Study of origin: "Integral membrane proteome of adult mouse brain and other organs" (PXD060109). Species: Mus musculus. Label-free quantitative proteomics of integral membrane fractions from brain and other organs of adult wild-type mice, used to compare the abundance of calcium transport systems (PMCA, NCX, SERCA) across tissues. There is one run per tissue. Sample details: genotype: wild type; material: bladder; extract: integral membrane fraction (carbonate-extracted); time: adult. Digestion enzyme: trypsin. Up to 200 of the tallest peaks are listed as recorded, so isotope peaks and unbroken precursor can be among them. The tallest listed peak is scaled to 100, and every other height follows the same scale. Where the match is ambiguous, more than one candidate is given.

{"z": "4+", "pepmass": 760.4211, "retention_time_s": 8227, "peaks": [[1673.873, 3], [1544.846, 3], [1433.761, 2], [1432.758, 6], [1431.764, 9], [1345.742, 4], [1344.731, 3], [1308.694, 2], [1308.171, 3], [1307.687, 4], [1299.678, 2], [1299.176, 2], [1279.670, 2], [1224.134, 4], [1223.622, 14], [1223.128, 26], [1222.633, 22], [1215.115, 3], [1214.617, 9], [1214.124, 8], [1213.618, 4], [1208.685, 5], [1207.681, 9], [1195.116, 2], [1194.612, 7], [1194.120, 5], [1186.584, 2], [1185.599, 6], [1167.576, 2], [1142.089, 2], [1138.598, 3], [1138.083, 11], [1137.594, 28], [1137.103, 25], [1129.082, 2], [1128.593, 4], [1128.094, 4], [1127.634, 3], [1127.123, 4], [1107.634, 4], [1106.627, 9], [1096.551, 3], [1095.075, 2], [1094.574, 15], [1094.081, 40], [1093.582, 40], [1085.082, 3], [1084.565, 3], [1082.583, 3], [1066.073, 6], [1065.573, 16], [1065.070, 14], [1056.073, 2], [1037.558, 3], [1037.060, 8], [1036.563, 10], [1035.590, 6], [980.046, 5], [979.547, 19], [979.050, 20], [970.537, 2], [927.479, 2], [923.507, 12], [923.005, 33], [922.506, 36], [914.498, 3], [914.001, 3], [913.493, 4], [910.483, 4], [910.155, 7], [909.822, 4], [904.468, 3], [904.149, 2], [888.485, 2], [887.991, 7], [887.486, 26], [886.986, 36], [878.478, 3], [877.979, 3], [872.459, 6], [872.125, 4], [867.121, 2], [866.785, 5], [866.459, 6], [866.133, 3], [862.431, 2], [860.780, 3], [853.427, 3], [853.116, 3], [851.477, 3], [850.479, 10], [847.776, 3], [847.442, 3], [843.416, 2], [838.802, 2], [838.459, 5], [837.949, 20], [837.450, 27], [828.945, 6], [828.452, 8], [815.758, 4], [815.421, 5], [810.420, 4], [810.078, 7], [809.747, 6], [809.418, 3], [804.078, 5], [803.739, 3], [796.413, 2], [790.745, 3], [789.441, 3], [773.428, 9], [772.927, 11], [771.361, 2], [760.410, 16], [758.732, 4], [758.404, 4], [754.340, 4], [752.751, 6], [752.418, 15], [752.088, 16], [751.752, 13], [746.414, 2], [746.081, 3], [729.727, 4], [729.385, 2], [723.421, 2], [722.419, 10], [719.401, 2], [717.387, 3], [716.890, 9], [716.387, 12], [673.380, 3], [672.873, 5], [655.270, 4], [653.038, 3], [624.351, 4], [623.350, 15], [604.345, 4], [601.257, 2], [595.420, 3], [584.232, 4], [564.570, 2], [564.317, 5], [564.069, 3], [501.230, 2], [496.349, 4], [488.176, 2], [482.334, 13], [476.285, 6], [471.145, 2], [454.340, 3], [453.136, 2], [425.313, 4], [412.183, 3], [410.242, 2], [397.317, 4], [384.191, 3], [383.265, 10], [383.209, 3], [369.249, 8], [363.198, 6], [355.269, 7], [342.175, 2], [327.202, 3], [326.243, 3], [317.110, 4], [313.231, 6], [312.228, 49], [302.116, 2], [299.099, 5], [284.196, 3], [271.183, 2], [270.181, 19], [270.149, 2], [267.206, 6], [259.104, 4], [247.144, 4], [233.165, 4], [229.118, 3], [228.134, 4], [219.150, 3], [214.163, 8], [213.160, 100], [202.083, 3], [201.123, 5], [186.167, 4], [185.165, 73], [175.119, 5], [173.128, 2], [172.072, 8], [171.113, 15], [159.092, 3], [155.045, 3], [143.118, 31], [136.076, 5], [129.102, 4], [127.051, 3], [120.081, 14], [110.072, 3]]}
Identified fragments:
| m/z | ion |
|---|---|
| 110.072 | immonium H |
| 120.081 | immonium F |
| 143.118 | IG-CO internal |
| 171.113 | IG internal |
| 172.072 | GN internal |
| 173.128 | IS-CO internal |
| 175.119 | y(1) |
| 185.165 | a(2) |
| 186.167 | a(2) 13C |
| 201.123 | IS internal |
| 202.083 | NS internal |
| 213.160 | b(2) |
| 214.163 | b(2) 13C |
| 219.150 | VF-CO internal |
| 228.134 | QV internal |
| 229.118 | DL internal |
| 247.144 | VF internal |
| 259.104 | GNS internal |
| 270.181 | VIG internal |
| 271.183 | VIG internal 13C |
| 284.196 | IGI internal |
| 312.228 | b(3) |
| 313.231 | b(3) 13C |
| 317.110 | SGGD internal |
| 326.243 | IVI internal |
| 342.175 | GIGN internal |
| 363.198 | y(3) |
| 383.265 | IVIG internal |
| 397.317 | a(4) |
| 425.313 | b(4) |
| 454.340 | a(5) |
| 476.285 | y(4) |
| 482.334 | b(5) |
| 595.420 | b(6) |
| 604.345 | y(10)++ |
| 623.350 | y(5) |
| 624.351 | y(5) 13C |
| 653.038 | y(17)+++ |
| 672.873 | y(11)++ |
| 673.380 | y(11)++ 13C |
| 716.387 | y(12)++ |
| 716.890 | y(12)++ 13C |
| 717.387 | y(12)++ 13C2 |
| 722.419 | y(6) |
| 723.421 | y(6) 13C |
| 729.385 | y(20)+++ |
| 758.404 | y(21)+++ |
| 758.732 | y(21)+++ 13C |
| 772.927 | y(13)++ |
| 773.428 | y(13)++ 13C |
| 796.413 | y(22)+++ |
| 815.421 | y(23)+++ |
| 815.758 | y(23)+++ 13C |
| 828.452 | y(14)-H2O++ |
| 837.450 | y(14)++ |
| 837.949 | y(14)++ 13C |
| 850.479 | y(7) |
| 851.477 | y(7) 13C |
| 853.116 | y(24)+++ |
| 872.125 | y(25)+++ |
| 872.459 | y(25)+++ 13C |
| 877.979 | y(15)-H2O++ |
| 878.478 | y(15)-H2O++ 13C |
| 886.986 | y(15)++ |
| 887.486 | y(15)++ 13C |
| 887.991 | y(15)++ 13C2 |
| 888.485 | y(15)++ 13C3 |
| 909.822 | y(26)+++ |
| 910.155 | y(26)+++ 13C |
| 910.483 | y(26)+++ 13C2 |
| 913.493 | y(16)-H2O++ |
| 914.001 | y(16)-H2O++ 13C |
| 914.498 | y(16)-H2O++ 13C2 |
| 922.506 | y(16)++ |
| 923.005 | y(16)++ 13C |
| 923.507 | y(16)++ 13C2 |
| 970.537 | y(17)-NH3++ |
| 979.050 | y(17)++ |
| 979.547 | y(17)++ 13C |
| 980.046 | y(17)++ 13C2 |
| 1035.590 | y(8) |
| 1036.563 | y(18)++ |
| 1037.060 | y(18)++ 13C |
| 1037.558 | y(18)++ 13C2 |
| 1056.073 | y(19)-H2O++ |
| 1065.070 | y(19)++ |
| 1065.573 | y(19)++ 13C |
| 1066.073 | y(19)++ 13C2 |
| 1082.583 | b(12) |
| 1084.565 | y(20)-H2O++ |
| 1093.582 | y(20)++ |
| 1094.081 | y(20)++ 13C |
| 1094.574 | y(20)++ 13C2 |
| 1095.075 | y(20)++ 13C3 |
| 1106.627 | y(9) |
| 1107.634 | y(9) 13C |
| 1128.094 | y(21)-H2O++ |
| 1128.593 | y(21)-H2O++ 13C |
| 1137.103 | y(21)++ |
| 1185.599 | y(22)-NH3++ |
| 1194.120 | y(22)++ |
| 1194.612 | y(22)++ 13C |
| 1195.116 | y(22)++ 13C2 |
| 1207.681 | y(10) |
| 1208.685 | y(10) 13C |
| 1213.618 | y(23)-H2O++ |
| 1214.124 | y(23)-NH3++ |
| 1214.617 | y(23)-NH3++ 13C |
| 1215.115 | y(23)-NH3++ 13C2 |
| 1222.633 | y(23)++ |
| 1223.128 | y(23)++ 13C |
| 1223.622 | y(23)++ 13C2 |
| 1224.134 | y(23)++ 13C3 |
| 1299.176 | y(25)-NH3++ |
| 1299.678 | y(25)-NH3++ 13C |
| 1307.687 | y(25)++ |
| 1344.731 | y(11) |
| 1345.742 | y(11) 13C |
| 1431.764 | y(12) |
| 1432.758 | y(12) 13C |
| 1433.761 | y(12) 13C2 |
| 1544.846 | y(13) |
Top candidate: VIVIGIGNSGGDLAVEISHTAK[+57.0215]QVFLSTR
Estimated probability: 90%
Modifications: carbamidomethylation on K22; Molecular formula: C134H224N38O42; Mass error: -0.2 ppm; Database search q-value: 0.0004; Protein: Flavin-containing monooxygenase 5 (Fmo5, P97872); Position in protein: 188-216; Organism: Mus musculus; Observed mass: 3037.655 Da